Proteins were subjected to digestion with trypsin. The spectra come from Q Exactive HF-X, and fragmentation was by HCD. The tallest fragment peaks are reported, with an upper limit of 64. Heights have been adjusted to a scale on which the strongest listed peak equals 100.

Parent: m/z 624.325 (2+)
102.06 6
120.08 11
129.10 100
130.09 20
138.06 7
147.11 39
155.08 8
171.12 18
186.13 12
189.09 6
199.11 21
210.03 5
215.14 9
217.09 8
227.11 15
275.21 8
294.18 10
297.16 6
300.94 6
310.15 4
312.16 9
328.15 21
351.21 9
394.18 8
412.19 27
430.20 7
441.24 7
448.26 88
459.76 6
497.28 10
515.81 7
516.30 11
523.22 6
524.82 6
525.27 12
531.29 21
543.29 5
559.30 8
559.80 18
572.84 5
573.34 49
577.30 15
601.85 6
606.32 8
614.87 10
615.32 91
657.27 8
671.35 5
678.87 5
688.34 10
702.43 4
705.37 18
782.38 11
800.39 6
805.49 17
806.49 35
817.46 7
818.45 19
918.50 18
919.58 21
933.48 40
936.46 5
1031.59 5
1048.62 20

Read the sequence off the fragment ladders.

The uncharged mass of the precursor at m/z 624.325 (2+) is 1246.635 Da.

From a start of water plus a proton (19.018), the y ions read from the C-terminal end:
y1 147.11: +128.09 = K
y2 294.18: +147.07 = F
y3 351.21: +57.03 = G
y4 448.26: +97.05 = P
y5 577.30: +129.04 = E
y6 705.37: +128.07 = Q
y7 818.45: +113.08 = L/I
y8 933.48: +115.03 = D
From the last y ion to the intact peptide (MH+): 314.16 = tentatively K + W, order unknown

b-ion ladder, read starting at the N-terminus, from a single proton (1.007):
b? 430.20: +429.19 = a gap, left open
b? 543.29: +113.09 = L/I
b? 671.35: +128.06 = Q
b? 800.39: +129.04 = E

Combined: <gap 314.16>DLQEPGFK. These steps give only the mass of each gap. L is written for L/I.

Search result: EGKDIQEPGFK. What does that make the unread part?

EGK weighs 314.159, for the gap of 314.16.
Its calculated mass is 1246.619 Da, and the precursor gives 1246.635.

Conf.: confident, 99%
Assigned peaks: 102.06: a1; 120.08: F immonium; 129.10: y1-H2O; 130.09: y1-NH3; 147.11: y1; 155.08: PG internal; 186.13: GK internal; 199.11: EP-CO internal; 227.11: EP internal; 294.18: y2; 297.16: b3-H2O; 351.21: y3; 412.19: b4-H2O; 430.20: b4; 448.26: y4; 525.27: b5-H2O; 531.29: y9++; 543.29: b5; 559.30: y5-H2O; 559.80: y10++; 577.30: y5; 615.32: prec-H2O++; 671.35: b6; 688.34: y6-NH3; 705.37: y6; 782.38: b7-H2O; 800.39: b7; 818.45: y7; 933.48: y8; 936.46: b9-H2O
Looks chimeric with: DTITDVKDNVK, 2+, precursor 624.34. Ions: 217.09: b2; 702.43: y6; 817.46: y7; 918.50: y8; 1031.59: y9